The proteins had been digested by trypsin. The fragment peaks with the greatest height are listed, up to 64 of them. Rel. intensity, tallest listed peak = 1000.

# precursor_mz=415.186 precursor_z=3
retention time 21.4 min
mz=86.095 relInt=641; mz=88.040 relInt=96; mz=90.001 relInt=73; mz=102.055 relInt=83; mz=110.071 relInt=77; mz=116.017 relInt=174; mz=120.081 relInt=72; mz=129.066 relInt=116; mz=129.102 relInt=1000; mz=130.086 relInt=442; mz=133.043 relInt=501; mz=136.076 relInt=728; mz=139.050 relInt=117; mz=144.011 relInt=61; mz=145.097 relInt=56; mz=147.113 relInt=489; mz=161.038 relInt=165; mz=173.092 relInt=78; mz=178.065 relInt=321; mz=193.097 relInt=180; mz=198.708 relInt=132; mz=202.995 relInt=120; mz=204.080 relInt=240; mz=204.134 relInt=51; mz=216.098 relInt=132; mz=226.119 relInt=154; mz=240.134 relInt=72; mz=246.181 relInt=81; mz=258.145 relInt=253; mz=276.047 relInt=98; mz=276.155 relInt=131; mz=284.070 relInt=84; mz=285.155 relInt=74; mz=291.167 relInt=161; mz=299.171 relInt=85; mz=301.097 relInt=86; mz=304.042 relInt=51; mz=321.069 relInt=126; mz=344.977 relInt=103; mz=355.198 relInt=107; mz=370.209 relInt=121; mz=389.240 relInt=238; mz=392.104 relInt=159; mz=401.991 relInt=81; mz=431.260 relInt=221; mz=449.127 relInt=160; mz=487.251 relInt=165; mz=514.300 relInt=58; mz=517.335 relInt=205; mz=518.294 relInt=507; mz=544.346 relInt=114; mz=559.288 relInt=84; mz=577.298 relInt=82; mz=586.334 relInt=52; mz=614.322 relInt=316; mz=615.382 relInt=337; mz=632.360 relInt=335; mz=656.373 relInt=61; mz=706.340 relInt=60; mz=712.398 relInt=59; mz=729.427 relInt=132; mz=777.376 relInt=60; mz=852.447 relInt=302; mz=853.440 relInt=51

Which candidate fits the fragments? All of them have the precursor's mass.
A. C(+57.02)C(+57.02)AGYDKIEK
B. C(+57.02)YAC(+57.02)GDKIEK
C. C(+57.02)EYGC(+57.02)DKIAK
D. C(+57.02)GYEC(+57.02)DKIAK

The peptide is C(+57.02)C(+57.02)AGYDKIEK (A). Matched b and y ions stand at 9 for A, 5 for B, 1 for C and 1 for D.

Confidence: confident
Fragment annotation:
L/I immonium: 86.095
D immonium: 88.040
E immonium: 102.055
internal AG: 129.066
y1-H2O: 129.102
y1-NH3: 130.086
a1: 133.043
Y immonium: 136.076
y1: 147.113
y2-H2O: 258.145
y2: 276.155
b2: 321.069
y3: 389.240
b3: 392.104
b4: 449.127
y4: 517.335
y5: 632.360
y7: 852.447